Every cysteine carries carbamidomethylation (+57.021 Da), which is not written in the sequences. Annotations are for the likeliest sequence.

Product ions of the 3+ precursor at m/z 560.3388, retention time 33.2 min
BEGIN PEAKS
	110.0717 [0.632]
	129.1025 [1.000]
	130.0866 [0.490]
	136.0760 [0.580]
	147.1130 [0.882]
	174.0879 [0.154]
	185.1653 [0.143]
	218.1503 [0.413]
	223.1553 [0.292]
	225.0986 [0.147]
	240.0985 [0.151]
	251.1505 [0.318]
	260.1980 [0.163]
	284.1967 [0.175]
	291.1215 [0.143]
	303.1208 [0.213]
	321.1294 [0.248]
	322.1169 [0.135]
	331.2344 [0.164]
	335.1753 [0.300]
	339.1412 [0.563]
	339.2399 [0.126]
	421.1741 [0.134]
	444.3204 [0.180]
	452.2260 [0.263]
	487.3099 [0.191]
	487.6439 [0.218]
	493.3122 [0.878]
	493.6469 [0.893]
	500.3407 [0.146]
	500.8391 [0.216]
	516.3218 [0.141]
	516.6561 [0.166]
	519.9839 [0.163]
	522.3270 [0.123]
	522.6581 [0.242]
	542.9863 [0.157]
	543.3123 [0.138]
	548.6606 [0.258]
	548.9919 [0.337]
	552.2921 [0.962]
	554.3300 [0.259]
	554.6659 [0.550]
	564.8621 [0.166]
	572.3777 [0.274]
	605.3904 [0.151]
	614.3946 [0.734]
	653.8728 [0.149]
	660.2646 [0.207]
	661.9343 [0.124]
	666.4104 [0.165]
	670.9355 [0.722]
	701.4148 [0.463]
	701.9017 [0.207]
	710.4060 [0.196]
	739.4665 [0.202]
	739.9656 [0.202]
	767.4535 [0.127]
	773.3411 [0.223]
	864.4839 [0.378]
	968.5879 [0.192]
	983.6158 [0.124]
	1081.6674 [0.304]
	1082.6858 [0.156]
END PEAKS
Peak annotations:
147.11 y1 +K
260.20 y2 +I
500.34 y9^2
564.86 y10^2 +E
614.39 y11^2 +V
670.94 y12^2 +I
739.47 y13^2 +H
493.31 y13^3
522.33 y14^3 +S
339.14 b3 +NSH
452.23 b4 +I
653.87 b12^2
710.41 b13^2 +L
129.10 y1-H2O
130.09 y1-NH3
605.39 y11-H2O^2
661.93 y12-H2O^2
321.13 b3-H2O
322.12 b3-NH3
701.90 b13-NH3^2
174.09 a2
554.33 prec-H2O^3
554.67 prec-NH3^3
110.07 imm H
493.65 y13^3 13C
739.97 y13^2 13C
Potential peptides:
1. NSHIVEASIRAKLIK: 99%
PTMs: none | Elemental formula: C74H131N23O21 | Theoretical neutral mass: 1677.9890 Da | Neutral mass: 1677.995 Da

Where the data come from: Biological source: Homo sapiens. The peptides result from digestion with trypsin. Fragmentation = HCD.